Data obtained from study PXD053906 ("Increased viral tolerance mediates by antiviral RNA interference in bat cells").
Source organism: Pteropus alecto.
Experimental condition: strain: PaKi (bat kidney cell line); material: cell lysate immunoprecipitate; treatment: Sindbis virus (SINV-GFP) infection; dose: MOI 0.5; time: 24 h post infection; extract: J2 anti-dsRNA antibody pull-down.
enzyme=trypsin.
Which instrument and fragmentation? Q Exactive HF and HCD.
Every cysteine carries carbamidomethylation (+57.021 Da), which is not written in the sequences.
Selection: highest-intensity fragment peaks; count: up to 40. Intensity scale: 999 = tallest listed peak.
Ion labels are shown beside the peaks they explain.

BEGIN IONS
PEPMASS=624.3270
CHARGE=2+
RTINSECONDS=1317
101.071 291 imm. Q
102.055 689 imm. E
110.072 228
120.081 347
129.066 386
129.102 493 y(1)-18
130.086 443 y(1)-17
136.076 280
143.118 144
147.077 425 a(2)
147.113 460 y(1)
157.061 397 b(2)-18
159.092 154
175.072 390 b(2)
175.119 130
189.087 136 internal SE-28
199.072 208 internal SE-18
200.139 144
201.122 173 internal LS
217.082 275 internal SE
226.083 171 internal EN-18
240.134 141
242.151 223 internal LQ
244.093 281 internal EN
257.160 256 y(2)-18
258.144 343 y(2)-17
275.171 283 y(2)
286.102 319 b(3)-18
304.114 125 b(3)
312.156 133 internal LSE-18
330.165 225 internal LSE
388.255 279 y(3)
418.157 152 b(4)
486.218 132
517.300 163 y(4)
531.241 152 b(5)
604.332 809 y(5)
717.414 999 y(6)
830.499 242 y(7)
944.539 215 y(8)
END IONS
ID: SSENLLSELQK
Match confidence: almost certain
Formula: C52H90N14O21; Calculated mass: 1246.6405 Da; Precursor mass error: -0.8 ppm; Bond coverage: 9 of 10; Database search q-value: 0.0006; Precursor neutral mass: 1246.639 Da; Order not shown by the fragments: none